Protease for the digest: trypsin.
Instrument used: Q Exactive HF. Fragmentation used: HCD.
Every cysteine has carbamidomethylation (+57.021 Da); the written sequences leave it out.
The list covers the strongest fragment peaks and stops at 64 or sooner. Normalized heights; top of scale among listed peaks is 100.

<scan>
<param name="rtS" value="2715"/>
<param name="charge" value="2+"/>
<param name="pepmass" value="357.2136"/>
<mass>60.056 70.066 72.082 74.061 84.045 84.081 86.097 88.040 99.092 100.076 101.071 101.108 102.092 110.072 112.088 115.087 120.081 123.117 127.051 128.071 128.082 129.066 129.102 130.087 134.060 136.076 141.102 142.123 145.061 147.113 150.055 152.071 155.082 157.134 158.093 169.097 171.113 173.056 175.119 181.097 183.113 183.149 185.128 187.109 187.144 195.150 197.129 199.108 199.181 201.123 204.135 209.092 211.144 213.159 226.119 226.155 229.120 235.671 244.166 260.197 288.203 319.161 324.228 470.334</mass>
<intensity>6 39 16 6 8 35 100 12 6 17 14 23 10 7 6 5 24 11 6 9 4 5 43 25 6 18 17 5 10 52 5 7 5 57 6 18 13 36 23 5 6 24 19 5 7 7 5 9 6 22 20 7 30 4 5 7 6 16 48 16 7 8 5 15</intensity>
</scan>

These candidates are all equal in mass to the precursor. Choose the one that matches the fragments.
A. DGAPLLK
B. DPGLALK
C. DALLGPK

Choose A, DGAPLLK.

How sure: 0.90
Ion assignments: 147.113 is y1, 260.197 is y2, 470.334 is y4, 235.671 is y4²⁺, 173.056 is b2, 129.102 is y1-H2O, 130.087 is y1-NH3, 88.040 is a1, 145.061 is a2, 226.119 is int. GAP, 324.228 is int. PLL, 70.066 is immonium P, 84.081 is immonium K-NH3, 86.097 is immonium L/I, 101.108 is immonium K